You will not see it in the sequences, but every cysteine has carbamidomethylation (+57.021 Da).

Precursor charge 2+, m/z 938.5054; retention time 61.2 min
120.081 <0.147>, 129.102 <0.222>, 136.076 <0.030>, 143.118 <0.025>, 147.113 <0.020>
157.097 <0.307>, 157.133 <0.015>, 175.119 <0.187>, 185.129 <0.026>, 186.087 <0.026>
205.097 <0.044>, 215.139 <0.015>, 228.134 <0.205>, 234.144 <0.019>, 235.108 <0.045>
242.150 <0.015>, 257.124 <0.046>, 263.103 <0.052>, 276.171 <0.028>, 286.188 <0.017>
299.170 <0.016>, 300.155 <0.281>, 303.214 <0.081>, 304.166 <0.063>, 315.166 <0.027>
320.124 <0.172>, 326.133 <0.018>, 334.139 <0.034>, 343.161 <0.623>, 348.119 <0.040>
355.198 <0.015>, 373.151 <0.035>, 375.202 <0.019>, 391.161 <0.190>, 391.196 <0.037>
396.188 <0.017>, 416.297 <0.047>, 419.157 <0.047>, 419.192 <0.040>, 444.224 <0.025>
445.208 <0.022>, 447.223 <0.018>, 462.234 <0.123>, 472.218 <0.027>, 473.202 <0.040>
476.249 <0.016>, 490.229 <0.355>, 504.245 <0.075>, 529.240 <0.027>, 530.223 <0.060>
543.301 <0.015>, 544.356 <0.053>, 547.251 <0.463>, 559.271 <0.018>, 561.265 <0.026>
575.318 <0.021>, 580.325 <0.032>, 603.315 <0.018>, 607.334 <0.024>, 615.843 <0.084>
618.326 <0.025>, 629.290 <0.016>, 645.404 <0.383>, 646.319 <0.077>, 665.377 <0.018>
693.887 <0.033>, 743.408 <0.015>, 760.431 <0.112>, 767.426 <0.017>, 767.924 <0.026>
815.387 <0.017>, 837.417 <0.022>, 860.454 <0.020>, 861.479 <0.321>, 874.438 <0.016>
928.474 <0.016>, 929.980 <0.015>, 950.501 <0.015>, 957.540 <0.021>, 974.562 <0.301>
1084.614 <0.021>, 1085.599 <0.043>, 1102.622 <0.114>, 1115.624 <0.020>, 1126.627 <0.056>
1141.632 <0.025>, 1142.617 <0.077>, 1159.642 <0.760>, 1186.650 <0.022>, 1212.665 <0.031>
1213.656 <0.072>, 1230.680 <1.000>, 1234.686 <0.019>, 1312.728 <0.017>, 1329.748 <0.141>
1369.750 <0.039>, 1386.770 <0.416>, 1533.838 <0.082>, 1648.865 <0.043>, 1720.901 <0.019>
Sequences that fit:
#1 (+43.01)-LADFGVAGQLTDTQIKR [0.99]
Mass error: +6.0 ppm
Intensity explained: 87%
Bond coverage: 16 of 16
Assigned peaks: imm(F) 120.081, a1 129.102, b1 157.097, y1 175.119, int(GQ) 186.087, int(FG) 205.097, int(LT) 215.139, b2 228.134, int(DF-28) 235.108, int(QL) 242.150, int(AGQ) 257.124, int(DF) 263.103, y2-17 286.188, int(GQL) 299.170, y2 303.214, int(FGV) 304.166, a3 315.166, int(DFG) 320.124, int(ADF) 334.139, b3 343.161, int(FGVA) 375.202, int(ADFG) 391.161, y3 416.297, int(DFGV) 419.192, a4 462.234, b4-18 472.218, b4 490.229, b5-18 529.240, y9-17^2+ 543.301, y4 544.356, b5 547.251, y10^2+ 580.325, y11-17^2+ 607.334, y11^2+ 615.843, a6 618.326, y5 645.404, b6 646.319, y12^2+ 665.377, y13^2+ 693.887, y6-17 743.408, y6 760.431, y14^2+ 767.426, y14^2+ iso1 767.924, y16^2+ 860.454, y7 861.479, precursor-17^2+ 929.980, y8-17 957.540, y8 974.562, y9-18 1084.614, y9-17 1085.599, y9 1102.622, y10-18 1141.632, y10-17 1142.617, y10 1159.642, y11-18 1212.665, y11-17 1213.656, y11 1230.680, y12-17 1312.728, y12 1329.748, y13-17 1369.750, y13 1386.770, y14 1533.838, y15 1648.865

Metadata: The sample was taken from Homo sapiens. Sample conditions: clinical group: histologically normal; time: adult; material: natural killer cells; extract: basic reversed-phase peptide fractionation; method: basic reversed-phase fractionation, LTQ Orbitrap Elite; fraction: 16. The proteins had been digested by trypsin. Fragmentation by HCD.